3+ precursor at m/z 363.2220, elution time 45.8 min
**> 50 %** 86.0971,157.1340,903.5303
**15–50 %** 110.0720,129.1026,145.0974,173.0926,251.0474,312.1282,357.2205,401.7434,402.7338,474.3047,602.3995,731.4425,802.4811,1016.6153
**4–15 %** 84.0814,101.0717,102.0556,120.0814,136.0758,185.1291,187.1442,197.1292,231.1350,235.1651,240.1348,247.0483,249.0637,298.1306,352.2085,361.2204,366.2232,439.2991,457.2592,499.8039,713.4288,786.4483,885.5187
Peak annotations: {"y3 +RSV": 361.2204, "y4 +L": 474.3047, "y5 +K": 602.3995, "y6 +E": 731.4425, "y6 2+": 366.2232, "y7 +A": 802.4811, "y7 2+": 401.7434, "y8 +T": 903.5303, "y9 +L": 1016.6153, "b2 +AL": 185.1291, "y6-H2O": 713.4288, "y8-H2O": 885.5187, "y9-H2O 2+": 499.8039, "a2": 157.1340, "prec-H2O 3+": 357.2205, "int. TA-CO": 145.0974, "int. TA": 173.0926, "imm(K-NH3)": 84.0814, "imm(L/I)": 86.0971, "imm(E)": 102.0556}
Match: ALTAEKLRSV - near certain
Modifications: none | From protein: Acyl-protein thioesterase 2 (LYPLA2, O95372) | Measured neutral mass: 1086.644 Da | Residues whose order the peaks leave open: R8-V10

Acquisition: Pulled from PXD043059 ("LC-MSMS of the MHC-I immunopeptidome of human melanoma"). This sample is of Homo sapiens origin. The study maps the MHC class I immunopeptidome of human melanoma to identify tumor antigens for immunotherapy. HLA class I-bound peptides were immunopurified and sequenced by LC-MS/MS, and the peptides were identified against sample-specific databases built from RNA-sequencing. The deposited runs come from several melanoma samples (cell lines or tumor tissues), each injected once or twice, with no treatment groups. The sample: extract: MHC class I immunoprecipitated peptides. Prep note: protease digestion skipped. Instrument: orbitrap.